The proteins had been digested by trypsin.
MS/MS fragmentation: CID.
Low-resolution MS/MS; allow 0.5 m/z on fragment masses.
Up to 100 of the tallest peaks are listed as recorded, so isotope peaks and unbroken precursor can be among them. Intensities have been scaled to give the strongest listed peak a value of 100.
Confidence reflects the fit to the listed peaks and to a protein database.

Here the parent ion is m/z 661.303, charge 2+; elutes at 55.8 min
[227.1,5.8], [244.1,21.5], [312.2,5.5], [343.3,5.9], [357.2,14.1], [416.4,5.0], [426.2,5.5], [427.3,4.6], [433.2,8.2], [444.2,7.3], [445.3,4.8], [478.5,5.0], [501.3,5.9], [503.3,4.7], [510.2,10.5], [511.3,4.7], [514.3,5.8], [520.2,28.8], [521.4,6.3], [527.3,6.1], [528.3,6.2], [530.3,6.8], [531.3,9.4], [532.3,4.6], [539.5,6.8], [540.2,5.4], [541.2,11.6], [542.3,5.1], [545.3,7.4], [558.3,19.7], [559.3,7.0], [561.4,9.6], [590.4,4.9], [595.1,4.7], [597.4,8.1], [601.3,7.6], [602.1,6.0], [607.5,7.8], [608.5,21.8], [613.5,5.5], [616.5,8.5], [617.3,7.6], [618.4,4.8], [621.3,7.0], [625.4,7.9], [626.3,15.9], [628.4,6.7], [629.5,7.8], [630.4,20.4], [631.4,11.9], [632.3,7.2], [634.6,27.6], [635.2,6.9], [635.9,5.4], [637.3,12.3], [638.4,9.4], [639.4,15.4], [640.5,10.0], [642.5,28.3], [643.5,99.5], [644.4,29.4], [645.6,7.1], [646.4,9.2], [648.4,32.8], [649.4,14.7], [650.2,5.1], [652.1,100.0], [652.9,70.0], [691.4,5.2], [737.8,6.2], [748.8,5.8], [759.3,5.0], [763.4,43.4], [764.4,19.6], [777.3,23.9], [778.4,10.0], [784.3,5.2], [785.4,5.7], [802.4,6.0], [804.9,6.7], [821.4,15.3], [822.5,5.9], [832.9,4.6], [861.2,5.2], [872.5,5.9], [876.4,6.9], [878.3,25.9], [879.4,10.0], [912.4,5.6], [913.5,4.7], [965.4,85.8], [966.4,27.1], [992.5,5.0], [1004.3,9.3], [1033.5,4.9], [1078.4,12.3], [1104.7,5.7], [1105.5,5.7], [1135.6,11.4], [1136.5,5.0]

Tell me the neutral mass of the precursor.
(m/z − 1.00728) × 2 = 1320.591 Da.

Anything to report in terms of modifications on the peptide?
No reportable modification.

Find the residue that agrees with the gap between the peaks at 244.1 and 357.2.
They sit 113.1 apart, and that matches leucine or isoleucine (L/I) (residue mass 113.1).

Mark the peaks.
| m/z | ion |
|---|---|
| 433.2 | y4 |
| 520.2 | y5 +S |
| 648.4 | y6 +Q |
| 777.3 | y7 +E |
| 878.3 | y8 +T |
| 965.4 | y9 +S |
| 1078.4 | y10 +I |
| 1135.6 | y11 +G |
| 244.1 | b2 +WG |
| 357.2 | b3 +I |
| 444.2 | b4 +S |
| 545.3 | b5 +T |
| 802.4 | b7 +EQ |
| 1004.3 | b9 +SD |
| 759.3 | y7-H2O |
| 426.2 | b4-H2O |
| 527.3 | b5-H2O |
| 784.3 | b7-H2O |
| 785.4 | b7-NH3 |
| 652.1 | precursor-H2O²⁺ |
| 521.4 | y5+i |
| 649.4 | y6+i |
| 778.4 | y7+i |
| 879.4 | y8+i |
| 966.4 | y9+i |
| 1136.5 | y11+i |

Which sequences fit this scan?
WGISTEQSDNGK
P(correct): 0.99

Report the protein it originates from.
FBA domain-containing protein (A0A8W8M235), residues 1293 to 1304 (other genes whose proteins hold it: 2).

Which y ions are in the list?
y4, y5, y6, y7, y8, y9, y10 and y11.

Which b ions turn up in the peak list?
b2, b3, b4, b5, b7 and b9.